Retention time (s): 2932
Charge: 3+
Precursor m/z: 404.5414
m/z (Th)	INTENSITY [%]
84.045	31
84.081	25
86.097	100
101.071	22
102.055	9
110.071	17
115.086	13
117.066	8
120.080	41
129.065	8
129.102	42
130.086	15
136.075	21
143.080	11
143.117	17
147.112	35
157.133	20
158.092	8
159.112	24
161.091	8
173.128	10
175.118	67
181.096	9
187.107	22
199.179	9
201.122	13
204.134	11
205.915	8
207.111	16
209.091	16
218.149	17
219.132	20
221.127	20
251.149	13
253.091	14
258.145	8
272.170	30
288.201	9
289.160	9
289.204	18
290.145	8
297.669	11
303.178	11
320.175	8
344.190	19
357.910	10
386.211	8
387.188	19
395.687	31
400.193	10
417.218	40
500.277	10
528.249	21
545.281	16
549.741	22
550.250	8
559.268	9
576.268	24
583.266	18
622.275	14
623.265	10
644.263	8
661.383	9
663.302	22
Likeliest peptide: LLHDSTQNQR (probable, 90%)
Mods: none; Formula: C49H82N18O18; Precursor mass error: -2.5 ppm; Share of listed intensity explained: 30%; Bond coverage: 4 of 9; Neutral mass: 1210.602 Da
Explained peaks:
84.045 Q-NH3 immonium
86.097 L/I immonium
101.071 Q immonium
110.071 H immonium
158.092 y1-NH3
175.118 y1
199.179 a2
303.178 y2
400.193 y3-NH3
417.218 y3
528.249 y4-NH3
545.281 y4

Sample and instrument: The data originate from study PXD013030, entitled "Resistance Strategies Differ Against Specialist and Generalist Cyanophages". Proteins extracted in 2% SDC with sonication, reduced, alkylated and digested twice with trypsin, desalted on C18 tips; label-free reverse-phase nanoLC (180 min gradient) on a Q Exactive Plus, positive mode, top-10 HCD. Sample conditions: organism: Synechococcus; treatment: cyanophage infection. Proteolysis was carried out with trypsin. Fragmentation = HCD.